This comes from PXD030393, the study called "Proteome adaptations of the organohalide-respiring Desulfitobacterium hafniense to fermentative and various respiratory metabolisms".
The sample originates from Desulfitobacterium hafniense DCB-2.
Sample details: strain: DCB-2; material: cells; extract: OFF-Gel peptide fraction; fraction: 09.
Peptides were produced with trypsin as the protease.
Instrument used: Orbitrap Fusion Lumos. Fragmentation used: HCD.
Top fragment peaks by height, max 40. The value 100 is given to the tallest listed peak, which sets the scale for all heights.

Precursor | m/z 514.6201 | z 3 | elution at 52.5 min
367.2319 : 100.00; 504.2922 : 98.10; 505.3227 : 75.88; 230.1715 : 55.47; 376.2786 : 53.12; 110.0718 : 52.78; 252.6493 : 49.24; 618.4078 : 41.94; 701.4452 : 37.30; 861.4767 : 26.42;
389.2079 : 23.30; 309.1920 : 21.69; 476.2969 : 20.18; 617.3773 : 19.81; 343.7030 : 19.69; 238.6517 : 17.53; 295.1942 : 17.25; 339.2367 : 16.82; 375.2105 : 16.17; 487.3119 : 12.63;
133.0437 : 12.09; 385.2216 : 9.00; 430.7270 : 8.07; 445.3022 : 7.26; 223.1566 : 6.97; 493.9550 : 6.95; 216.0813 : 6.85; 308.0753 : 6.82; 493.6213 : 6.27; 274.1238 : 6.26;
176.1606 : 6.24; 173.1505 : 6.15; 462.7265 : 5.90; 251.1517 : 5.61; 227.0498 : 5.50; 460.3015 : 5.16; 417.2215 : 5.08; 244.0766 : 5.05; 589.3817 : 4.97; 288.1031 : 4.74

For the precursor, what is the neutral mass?
Mass (neutral) 1540.838 Da, computed as (m/z − 1.00728) × 3.

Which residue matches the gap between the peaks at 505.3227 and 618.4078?
A difference of 113.0851 is observed; it matches leucine or isoleucine (L/I), residue mass 113.0841.

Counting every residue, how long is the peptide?
Peptide length = 8 residues.

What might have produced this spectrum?
[+229.1629]-HHLC[+57.0215]M[+15.9949]IEK[+229.1629]
Certainty: 0.99

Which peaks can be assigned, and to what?
367.23 b1, 504.29 b2, 505.32 y2, 230.17 tag ion, 376.28 y1, 110.07 immonium H, 252.65 b2++, 618.41 y3, 701.45 y4-CH4SO, 861.48 y5-CH4SO, 389.21 b4++, 309.19 b3++, 476.30 a2, 617.38 b3, 339.24 a1, 487.31 y2-H2O, 133.04 immonium C(cam), 223.16 HL-CO internal, 308.08 C[+57.0215]M[+15.9949] internal, 274.12 LC[+57.0215] internal, 462.73 b5++, 251.15 HL internal, 589.38 a3

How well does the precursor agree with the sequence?
Calculated m/z 514.6159 implies an error of +8.1 ppm.

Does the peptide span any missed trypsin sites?
Count: 0.